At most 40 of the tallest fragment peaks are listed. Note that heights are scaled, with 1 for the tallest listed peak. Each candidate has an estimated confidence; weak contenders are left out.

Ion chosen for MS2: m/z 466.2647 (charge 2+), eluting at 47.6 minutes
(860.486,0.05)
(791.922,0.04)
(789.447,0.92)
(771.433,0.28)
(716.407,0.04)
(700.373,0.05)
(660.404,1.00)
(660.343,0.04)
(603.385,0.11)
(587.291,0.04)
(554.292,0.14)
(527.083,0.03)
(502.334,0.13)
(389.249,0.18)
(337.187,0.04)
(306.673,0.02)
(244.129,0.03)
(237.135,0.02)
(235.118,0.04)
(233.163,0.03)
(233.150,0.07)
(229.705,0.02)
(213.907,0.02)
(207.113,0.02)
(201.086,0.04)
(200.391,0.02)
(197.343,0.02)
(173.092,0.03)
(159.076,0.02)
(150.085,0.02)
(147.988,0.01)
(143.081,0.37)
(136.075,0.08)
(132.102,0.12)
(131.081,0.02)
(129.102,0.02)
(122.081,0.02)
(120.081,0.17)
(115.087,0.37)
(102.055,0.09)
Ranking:
1. AAEGTLRTL: secure, 99%
Modifications: none | Precursor error: +1.5 ppm | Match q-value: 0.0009 | Species: Homo sapiens | Observed mass: 930.515 Da
Ions assigned:
  102.055 imm. E
  115.087 a2
  131.081 GT-CO internal
  132.102 y1
  143.081 b2
  159.076 GT internal
  173.092 AE-CO internal
  201.086 AE internal
  233.150 y2
  244.129 a3
  389.249 y3
  502.334 y4
  603.385 y5
  660.404 y6
  771.433 y7-H2O
  789.447 y7
  860.486 y8

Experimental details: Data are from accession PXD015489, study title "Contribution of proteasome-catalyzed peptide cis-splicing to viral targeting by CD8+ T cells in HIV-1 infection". Source species: Homo sapiens. Sample details: strain: CD4.221 HLA-C*03:03 transfectant; material: B cell line cells; treatment: HIV-1 NL4-3 infection; extract: HLA class I-bound peptides (W6/32 immunoprecipitation). Protease treatment was omitted before the peptides were measured. The mass spectrometer was Orbitrap Fusion Lumos.